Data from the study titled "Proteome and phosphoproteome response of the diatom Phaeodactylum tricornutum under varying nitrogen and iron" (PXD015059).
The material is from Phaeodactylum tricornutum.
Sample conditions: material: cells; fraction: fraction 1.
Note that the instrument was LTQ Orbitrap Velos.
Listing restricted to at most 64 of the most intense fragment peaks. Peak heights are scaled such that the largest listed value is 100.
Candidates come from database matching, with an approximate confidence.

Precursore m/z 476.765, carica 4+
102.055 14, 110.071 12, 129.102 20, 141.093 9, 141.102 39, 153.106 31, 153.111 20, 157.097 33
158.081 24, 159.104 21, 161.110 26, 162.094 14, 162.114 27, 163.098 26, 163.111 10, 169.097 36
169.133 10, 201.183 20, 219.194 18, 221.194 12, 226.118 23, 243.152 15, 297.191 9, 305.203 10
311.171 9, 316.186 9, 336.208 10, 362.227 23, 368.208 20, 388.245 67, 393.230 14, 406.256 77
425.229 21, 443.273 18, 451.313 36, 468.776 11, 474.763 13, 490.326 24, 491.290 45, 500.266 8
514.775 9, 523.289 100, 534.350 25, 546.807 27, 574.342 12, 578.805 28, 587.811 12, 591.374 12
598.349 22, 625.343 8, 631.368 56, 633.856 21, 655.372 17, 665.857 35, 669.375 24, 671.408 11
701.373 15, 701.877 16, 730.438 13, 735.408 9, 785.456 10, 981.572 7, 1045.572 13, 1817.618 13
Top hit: (itraq8)-TPAGVEPVNHM(ox)K(itraq8)
Match confidence: confident
Modified residues: an iTRAQ 8-plex tag on the N-terminus, oxidation on M11 and an iTRAQ 8-plex tag on K12 | Bonds covered: 11 of 11 | Order not fixed by the main ion series: none
Peak labels: 102.055 Imm-E | 110.071 Imm-H | 226.118 int PAG | 311.171 int PVN | 336.208 y3-CH4SO^2 | 368.208 y3^2 | 393.230 y4-CH4SO^2 | 406.256 b1 | 425.229 y4^2 | 451.313 y1 | 474.763 y5^2 | 491.290 y6-CH4SO^2 | 500.266 y11^3 | 514.775 y6-NH3^2 | 523.289 y6^2 | 534.350 y2-CH4SO | 574.342 b3 | 578.805 y7-H2O^2 | 587.811 y7^2 | 598.349 y2 | 631.368 b4 | 633.856 y9-CH4SO^2 | 665.857 y9^2 | 669.375 y10-CH4SO^2 | 671.408 y3-CH4SO | 701.373 y10^2 | 701.877 y10^2 isotope | 730.438 b5 | 735.408 y3 | 785.456 y4-CH4SO | 981.572 y6-CH4SO | 1045.572 y6